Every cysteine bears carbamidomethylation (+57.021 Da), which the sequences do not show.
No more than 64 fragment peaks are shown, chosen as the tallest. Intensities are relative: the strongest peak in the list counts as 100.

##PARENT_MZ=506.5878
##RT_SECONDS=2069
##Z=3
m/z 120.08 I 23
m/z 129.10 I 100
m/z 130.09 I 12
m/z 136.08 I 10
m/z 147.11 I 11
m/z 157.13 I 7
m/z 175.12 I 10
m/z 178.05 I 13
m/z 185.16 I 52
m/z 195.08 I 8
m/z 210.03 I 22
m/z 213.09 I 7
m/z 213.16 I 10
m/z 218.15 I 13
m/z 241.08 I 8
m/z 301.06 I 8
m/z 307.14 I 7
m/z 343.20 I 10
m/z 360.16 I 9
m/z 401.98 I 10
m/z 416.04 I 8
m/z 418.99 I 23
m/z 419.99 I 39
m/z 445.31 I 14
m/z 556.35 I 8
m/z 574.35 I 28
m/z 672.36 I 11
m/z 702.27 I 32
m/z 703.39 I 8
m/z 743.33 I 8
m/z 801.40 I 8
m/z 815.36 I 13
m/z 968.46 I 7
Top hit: (-17.03)-QEMSKDLEEVKAK - confident
Chemical formula: C64H108N16O24S | Monoisotopic mass: 1516.7443 Da | Precursor mass error: -1.8 ppm | Intensity explained: 47% | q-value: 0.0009 | Species: Homo sapiens | Order taken from the database: Q1-E2, M3-D6, V10-K11
Annotation: y1-H2O 129.10, y1-NH3 130.09, y1 147.11, a2 213.09, y2 218.15, b2 241.08, y6-H2O²⁺ 343.20, y4 445.31, y5-H2O 556.35, y5 574.35, b6 702.27, y6 703.39, b7 815.36

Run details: The sample was obtained from Homo sapiens. Protease used: trypsin. Instrument = Q Exactive HF.